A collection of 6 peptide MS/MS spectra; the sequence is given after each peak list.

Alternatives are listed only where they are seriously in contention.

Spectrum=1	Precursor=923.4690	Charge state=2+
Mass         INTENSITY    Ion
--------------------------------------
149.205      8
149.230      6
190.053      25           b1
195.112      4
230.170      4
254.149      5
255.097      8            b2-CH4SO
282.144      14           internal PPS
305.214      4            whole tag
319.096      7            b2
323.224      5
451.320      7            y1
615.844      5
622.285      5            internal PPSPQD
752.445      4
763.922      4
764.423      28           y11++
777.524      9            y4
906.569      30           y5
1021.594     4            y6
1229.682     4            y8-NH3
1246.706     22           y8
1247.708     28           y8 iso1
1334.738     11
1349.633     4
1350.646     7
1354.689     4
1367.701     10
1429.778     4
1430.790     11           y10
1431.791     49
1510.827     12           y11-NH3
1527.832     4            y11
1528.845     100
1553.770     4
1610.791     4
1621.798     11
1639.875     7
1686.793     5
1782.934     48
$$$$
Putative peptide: [Acetyl]-M[Oxidation]EPPSPQDEGLRK[TMTpro]
Est. probability: 99%
Monoisotopic mass: 1844.9263 Da

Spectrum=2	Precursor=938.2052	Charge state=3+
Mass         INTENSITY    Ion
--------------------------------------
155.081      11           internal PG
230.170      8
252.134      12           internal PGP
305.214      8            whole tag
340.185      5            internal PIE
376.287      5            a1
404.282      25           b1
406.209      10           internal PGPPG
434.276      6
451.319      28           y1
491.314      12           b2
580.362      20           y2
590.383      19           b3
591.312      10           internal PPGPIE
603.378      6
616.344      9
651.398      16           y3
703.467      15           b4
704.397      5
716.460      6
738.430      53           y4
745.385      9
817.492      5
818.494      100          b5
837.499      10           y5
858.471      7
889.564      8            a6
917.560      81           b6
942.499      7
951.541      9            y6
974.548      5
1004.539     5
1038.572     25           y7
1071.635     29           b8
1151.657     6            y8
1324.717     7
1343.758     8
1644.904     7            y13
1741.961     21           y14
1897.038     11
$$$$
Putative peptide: [TMTpro]-VSVLDVPGPPGPIEISNVSAEK[TMTpro]
Est. probability: 99%
Monoisotopic mass: 2811.5879 Da

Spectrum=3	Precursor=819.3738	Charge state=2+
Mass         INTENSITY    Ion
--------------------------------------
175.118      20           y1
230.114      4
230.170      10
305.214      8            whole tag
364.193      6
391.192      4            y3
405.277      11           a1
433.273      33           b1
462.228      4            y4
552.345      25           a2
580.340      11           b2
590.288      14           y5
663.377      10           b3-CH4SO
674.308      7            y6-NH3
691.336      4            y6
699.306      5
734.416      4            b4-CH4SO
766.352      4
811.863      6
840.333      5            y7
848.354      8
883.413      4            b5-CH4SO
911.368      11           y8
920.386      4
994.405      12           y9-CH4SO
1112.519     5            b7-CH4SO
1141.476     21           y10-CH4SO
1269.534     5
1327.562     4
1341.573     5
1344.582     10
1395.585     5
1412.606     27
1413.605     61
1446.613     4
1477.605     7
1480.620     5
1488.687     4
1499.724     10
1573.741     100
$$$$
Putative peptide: [+304.2071]-QFM[+15.9949]AC[+45.9877]TQASER
Est. probability: 90%

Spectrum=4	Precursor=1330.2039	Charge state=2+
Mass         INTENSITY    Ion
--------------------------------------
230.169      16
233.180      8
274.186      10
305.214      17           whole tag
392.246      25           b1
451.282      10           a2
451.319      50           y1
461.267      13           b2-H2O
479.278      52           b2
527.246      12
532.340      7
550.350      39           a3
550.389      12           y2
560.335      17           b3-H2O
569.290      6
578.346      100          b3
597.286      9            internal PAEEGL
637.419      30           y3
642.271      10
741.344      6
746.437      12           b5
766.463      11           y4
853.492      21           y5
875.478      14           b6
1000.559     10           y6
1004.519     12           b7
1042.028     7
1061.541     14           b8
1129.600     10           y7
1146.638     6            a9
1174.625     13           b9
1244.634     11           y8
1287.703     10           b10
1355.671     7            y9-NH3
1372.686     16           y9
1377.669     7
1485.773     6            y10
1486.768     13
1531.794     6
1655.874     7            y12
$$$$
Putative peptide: [TMTpro]-SSVPAEEGLIQDEFSESVK[TMTpro]
Est. probability: 99%
Monoisotopic mass: 2658.3885 Da

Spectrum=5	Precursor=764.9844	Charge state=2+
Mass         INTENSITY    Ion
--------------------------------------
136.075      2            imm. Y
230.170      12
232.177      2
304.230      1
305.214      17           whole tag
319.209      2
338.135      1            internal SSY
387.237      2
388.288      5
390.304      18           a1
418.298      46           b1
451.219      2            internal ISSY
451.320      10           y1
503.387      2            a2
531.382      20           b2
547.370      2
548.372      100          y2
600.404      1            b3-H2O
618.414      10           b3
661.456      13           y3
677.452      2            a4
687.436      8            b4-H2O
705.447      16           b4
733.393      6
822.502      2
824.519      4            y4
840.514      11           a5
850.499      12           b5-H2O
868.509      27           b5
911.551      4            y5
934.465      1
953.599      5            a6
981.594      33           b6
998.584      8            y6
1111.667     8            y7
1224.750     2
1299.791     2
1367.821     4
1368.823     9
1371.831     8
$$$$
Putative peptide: [TMTpro]-IISSYLPK[TMTpro]
Est. probability: 99%
Monoisotopic mass: 1527.9522 Da

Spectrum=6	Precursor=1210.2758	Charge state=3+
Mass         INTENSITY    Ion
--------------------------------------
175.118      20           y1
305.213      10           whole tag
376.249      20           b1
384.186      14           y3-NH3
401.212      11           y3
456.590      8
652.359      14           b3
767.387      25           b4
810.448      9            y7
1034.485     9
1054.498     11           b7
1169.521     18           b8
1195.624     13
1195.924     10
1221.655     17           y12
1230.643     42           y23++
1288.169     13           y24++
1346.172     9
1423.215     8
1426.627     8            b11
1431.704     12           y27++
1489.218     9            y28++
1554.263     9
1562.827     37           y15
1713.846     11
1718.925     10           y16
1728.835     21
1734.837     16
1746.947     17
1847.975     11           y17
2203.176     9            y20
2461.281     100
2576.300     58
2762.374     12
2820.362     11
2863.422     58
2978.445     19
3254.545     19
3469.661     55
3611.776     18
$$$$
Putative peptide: [TMTpro]-AFEDTADDAGELIEERPPFPAATAPLAQPER
Est. probability: 90%
Monoisotopic mass: 3627.8018 Da

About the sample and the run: Taxon: Mus musculus. Proteomic atlas of aging across eight mouse tissues (aorta, brain, heart, kidney, liver, lung, gastrocnemius muscle, abdominal skin) from male mice aged 6, 15, 24 and 30 months, with 4 biological replicates per age. Whole-tissue lysates and, for five tissues, a low-soluble protein-enriched fraction were analysed with TMT16plex labelling, so each multiplexed run combines all ages. The peptides result from digestion with trypsin. Instrument: Orbitrap Fusion Lumos.